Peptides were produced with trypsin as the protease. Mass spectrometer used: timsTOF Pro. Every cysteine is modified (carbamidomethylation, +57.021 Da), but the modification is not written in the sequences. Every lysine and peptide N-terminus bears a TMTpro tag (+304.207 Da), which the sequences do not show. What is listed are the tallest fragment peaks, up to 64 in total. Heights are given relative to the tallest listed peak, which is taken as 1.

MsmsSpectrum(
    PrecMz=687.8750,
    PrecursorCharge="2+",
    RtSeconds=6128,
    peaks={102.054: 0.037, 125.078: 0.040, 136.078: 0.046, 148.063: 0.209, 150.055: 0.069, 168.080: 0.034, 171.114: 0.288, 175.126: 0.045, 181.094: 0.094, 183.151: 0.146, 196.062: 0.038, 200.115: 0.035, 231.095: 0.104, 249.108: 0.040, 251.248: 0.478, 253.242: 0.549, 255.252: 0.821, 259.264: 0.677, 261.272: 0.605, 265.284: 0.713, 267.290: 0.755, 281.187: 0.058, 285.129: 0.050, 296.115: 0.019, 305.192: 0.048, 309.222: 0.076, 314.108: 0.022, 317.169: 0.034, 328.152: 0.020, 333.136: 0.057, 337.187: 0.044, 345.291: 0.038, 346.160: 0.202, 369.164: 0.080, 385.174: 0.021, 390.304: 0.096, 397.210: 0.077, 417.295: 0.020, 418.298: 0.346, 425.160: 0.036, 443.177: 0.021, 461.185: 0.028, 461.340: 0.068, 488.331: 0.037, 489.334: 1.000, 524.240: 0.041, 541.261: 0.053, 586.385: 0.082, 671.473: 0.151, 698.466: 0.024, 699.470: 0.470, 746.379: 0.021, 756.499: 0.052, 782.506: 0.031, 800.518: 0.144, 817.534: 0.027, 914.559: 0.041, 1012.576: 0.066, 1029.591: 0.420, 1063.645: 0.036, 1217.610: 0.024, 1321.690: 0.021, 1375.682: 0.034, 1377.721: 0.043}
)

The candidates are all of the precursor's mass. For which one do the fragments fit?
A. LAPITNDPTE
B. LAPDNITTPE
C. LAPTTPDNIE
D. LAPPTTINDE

Final answer: A, LAPITNDPTE. Matched b and y ions by option: 11 for A, 6 for B, 4 for C and 4 for D.

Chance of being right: 0.99
Fragment assignments: 148.063 y1, 249.108 y2, 346.160 y3, 461.185 y4, 418.298 b1, 489.334 b2, 586.385 b3, 699.470 b4, 800.518 b5, 914.559 b6, 1029.591 b7, 231.095 y2-H2O, 328.152 y3-H2O, 443.177 y4-H2O, 782.506 b5-H2O, 390.304 a1, 461.340 a2, 671.473 a4, 541.261 internal PITND, 102.054 Imm-E